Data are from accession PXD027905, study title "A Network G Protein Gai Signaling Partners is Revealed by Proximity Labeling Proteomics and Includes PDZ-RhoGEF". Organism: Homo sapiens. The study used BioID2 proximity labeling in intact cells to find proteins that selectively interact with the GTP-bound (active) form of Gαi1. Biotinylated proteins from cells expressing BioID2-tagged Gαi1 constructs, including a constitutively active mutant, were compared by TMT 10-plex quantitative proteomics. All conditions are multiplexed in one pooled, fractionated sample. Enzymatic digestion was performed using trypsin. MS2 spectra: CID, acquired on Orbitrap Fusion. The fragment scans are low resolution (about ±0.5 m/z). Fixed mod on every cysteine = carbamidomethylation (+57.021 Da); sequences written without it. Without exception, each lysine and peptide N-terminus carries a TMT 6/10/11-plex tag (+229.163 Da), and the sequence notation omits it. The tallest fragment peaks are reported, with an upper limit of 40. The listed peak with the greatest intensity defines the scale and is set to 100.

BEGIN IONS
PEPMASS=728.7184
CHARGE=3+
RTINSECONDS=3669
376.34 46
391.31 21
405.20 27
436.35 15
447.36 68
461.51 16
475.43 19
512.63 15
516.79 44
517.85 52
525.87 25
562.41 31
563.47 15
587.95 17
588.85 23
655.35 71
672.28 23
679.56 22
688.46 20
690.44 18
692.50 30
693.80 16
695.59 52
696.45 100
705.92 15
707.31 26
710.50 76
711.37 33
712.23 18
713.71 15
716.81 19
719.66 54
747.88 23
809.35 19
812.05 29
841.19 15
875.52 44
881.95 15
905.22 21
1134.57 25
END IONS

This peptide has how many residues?
Residues: 16.

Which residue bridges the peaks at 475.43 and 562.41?
Observed difference: 86.98. Matching residue: serine (S). Residue mass: 87.03.

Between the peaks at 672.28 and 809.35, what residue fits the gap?
The interval measures 137.07 and matches histidine (H), residue mass 137.06.

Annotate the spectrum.
b10^2 = 655.35, y1 = 376.34, y6 = 875.52, y3 = 562.41, b13^2 = 812.05, b5^2 = 405.20, y9 = 1134.57, b7^2 = 525.87, b12^2 or y12-H2O^2 = 747.88, b4 = 672.28, b9-H2O^2 = 588.85, y11-H2O^2 = 679.56, b15^2 or y15-H2O^2 = 905.22, y11^2 = 688.46, y2 = 475.43, b5 = 809.35, y4 = 690.44, y3 13C = 563.47

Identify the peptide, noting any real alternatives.
#1 QEANHLQGSDGQQSVK 99%

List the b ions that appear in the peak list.
b4, b5, b7, b10 and b13.